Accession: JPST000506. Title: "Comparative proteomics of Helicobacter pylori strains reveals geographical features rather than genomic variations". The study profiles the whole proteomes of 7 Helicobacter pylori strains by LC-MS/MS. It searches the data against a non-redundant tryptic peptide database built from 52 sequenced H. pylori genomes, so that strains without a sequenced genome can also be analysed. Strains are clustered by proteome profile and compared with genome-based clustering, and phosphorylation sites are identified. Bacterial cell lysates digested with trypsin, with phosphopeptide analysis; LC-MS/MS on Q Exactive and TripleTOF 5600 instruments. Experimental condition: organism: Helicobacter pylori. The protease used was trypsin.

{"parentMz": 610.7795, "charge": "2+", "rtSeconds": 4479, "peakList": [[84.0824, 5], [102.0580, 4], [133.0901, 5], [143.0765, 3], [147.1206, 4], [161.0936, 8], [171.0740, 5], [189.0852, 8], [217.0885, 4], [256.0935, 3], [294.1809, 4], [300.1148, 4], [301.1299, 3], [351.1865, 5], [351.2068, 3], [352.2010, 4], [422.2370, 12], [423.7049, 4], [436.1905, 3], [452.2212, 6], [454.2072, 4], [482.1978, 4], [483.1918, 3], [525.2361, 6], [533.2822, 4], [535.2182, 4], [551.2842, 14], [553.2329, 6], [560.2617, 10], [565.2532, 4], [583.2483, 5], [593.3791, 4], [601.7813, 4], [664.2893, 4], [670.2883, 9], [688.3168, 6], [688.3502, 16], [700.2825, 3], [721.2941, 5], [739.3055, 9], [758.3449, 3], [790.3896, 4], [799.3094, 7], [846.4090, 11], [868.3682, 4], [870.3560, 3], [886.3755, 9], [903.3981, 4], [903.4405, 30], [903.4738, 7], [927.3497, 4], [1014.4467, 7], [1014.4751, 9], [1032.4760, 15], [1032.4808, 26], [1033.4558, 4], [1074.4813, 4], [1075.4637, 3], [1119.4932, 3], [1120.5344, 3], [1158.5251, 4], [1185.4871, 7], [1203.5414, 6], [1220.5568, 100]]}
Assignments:
- y2 +FK, 294.18
- y3 +G, 351.21
- y4 +A, 422.24
- y5 +E, 551.28
- y6 +H, 688.35
- y8 +GT, 846.41
- y8++, 423.70
- y9 +G, 903.44
- y9++, 452.22
- y10 +E, 1032.48
- y11 +S, 1119.49
- y11++, 560.26
- b2 +TS, 189.09
- b7, 670.29
- b8 +E, 799.31
- b9 +A, 870.36
- y5-H2O, 533.28
- y10-H2O, 1014.48
- b2-H2O, 171.07
- b3-H2O, 300.11
- a2, 161.09
- parent-H2O++, 601.78
- parent, 1220.56
First choice: TSEGGTHEAGFK
Match confidence: secure
Formula: C51H77N15O20; Calculated monoisotopic mass: 1219.5469 Da; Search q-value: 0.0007; Protein match: DNA gyrase subunit B (gyrB, P55992); Location: 275-286; Species: Helicobacter pylori; Measured neutral mass: 1219.544 Da